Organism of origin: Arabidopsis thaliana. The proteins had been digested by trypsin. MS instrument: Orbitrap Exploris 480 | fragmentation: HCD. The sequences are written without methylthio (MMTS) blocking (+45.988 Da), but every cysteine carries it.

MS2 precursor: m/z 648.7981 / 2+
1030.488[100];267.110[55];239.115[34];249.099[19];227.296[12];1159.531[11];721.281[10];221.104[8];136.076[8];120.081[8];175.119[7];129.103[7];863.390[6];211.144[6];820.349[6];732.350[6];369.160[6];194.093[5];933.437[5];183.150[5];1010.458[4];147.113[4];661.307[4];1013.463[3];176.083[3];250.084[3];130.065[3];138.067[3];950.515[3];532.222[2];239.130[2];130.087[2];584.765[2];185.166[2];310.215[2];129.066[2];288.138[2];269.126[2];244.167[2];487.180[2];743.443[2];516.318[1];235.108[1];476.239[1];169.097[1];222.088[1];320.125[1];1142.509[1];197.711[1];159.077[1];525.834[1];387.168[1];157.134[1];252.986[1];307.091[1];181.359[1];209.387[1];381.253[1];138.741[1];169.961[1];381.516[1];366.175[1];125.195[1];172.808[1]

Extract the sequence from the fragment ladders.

Neutral precursor mass: 1295.582 Da, from m/z 648.7981 at charge 2+.

For the y series, read from the C-terminus and start from water plus a proton (19.018):
y1 175.119: +156.101 = R
y3 487.180: +312.061 = a gap that could be C(+45.99) + Y
y5 721.281: +234.101 = a gap that could be A + Y, or F + S, or H + P
y6 820.349: +99.068 = V
y7 933.437: +113.088 = L/I
y8 1030.488: +97.051 = P
y9 1159.531: +129.043 = E
From the end of the y ladder to the whole peptide (MH+): 137.06 = H

Combined: HEPLV[gap 234.101][gap 312.061]R. These steps give only the mass of each gap. Mass does not tell L from I, so L stands for either.

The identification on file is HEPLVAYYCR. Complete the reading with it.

234.101 Da is AY, whose residues add up to 234.100.
312.061 Da is YC(mmts), whose residues add up to 312.060.
Whole peptide: calculated 1295.579 Da, measured 1295.582.

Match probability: 0.99
What each peak is: imm(Y) 136.076, y1+ 175.119, int. PL-CO 183.150, int. PL 211.144, int. AY 235.108, a2+ 239.115, b2-H2O+ 249.099, b2+ 267.110, y2-NH3+ 307.091, int. PLV 310.215, int. PLVA 381.253, y3+ 487.180, y5+ 721.281, y6+ 820.349, y7+ 933.437, y8-NH3+ 1013.463, y8+ 1030.488, y9-NH3+ 1142.509, y9+ 1159.531